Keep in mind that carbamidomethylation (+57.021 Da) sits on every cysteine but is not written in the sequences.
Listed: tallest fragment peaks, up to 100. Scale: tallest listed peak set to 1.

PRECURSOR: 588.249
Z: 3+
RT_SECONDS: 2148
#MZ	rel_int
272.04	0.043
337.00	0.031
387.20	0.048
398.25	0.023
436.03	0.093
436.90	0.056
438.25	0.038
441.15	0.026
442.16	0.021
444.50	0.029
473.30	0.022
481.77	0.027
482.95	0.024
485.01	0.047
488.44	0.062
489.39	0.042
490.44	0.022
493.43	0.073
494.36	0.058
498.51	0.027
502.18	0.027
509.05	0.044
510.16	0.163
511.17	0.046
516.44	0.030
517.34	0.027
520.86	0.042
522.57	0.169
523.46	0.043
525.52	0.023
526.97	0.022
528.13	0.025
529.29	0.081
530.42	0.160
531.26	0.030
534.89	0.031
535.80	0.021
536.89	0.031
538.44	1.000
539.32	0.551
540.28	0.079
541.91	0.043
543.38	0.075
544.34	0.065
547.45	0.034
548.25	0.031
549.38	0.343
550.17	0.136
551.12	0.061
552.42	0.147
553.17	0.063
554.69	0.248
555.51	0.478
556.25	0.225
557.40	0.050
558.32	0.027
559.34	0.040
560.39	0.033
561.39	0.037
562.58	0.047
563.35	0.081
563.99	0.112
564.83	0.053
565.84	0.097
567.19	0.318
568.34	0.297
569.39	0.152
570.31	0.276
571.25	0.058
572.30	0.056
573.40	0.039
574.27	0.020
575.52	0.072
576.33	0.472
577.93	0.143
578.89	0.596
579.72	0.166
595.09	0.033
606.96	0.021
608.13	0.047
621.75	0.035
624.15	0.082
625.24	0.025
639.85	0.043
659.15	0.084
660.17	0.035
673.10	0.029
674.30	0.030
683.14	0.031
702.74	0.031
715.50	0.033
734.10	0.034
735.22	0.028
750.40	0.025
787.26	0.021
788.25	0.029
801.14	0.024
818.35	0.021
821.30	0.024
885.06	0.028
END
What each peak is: 398.25 y4 | 659.15 y7 +SSS | 555.51 precursor-H3PO4³⁺ | 660.17 y7 iso1
Suggested sequence: AHS(+79.97)PAEGASSESSSPGPK (prob. 0.98)
Modified residues: phosphorylation on S3
Formula: C68H108N21O32P
Intensity explained: 7%
Bonds covered: 2 of 17
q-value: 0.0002
Taxon: Mus musculus
Observed mass: 1761.725 Da
Residues the ladder does not order: A1-E11, P15-K18

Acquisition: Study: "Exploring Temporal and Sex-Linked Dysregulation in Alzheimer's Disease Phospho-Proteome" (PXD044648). The sample material stems from Mus musculus. Sample conditions: material: hippocampus; time: 9 months of age; extract: TiO2-enriched phosphopeptides. Proteolysis: trypsin. The instrument in this experiment was LTQ Orbitrap Elite; ions were fragmented by CID. The fragment scans are low resolution (about ±0.5 m/z).